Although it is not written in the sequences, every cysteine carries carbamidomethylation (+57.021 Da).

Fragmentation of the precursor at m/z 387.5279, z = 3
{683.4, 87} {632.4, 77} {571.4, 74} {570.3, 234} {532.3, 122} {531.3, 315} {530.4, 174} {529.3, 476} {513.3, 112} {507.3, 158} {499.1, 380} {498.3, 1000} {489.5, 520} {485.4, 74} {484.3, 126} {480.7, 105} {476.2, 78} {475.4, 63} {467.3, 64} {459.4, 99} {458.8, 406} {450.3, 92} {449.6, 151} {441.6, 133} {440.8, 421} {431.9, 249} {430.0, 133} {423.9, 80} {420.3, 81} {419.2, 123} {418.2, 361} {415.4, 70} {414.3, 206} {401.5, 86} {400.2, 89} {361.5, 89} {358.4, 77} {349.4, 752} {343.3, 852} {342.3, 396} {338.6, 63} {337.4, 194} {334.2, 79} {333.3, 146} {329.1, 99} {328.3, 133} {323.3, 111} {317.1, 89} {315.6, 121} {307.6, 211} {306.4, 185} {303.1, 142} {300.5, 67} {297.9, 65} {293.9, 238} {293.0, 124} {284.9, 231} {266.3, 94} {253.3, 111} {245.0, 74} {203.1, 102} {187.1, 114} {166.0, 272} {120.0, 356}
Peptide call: DERKTIDHF (very high)
Formula: C50H77N15O17 | Monoisotopic mass: 1159.5622 Da | Precursor error: -0.3 ppm | Bond coverage: 7 of 8 | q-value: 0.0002 | Measured neutral mass: 1159.562 Da
What each peak is: y1 at 166.0, y2 at 303.1, y3 at 418.2, y4 at 531.3, y4++ at 266.3, y5 at 632.4, y7++ at 458.8, y8+++ at 349.4, b2 at 245.0, b4 at 529.3, b5++ at 315.6, b7++ at 430.0, b8++ at 498.3, y3-H2O at 400.2, Imm-F at 120.0, y3 isotope at 419.2, b4 isotope at 530.4, y4 isotope at 532.3

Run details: Sample organism: Schizosaccharomyces pombe OY26. The sample: strain: oy26; material: whole cell lysate; extract: in-gel digest with AspN. The protease here was Asp-N. The instrument was LTQ Orbitrap Elite, and the fragmentation method was CID. Expect fragment mass errors of up to 0.5 m/z.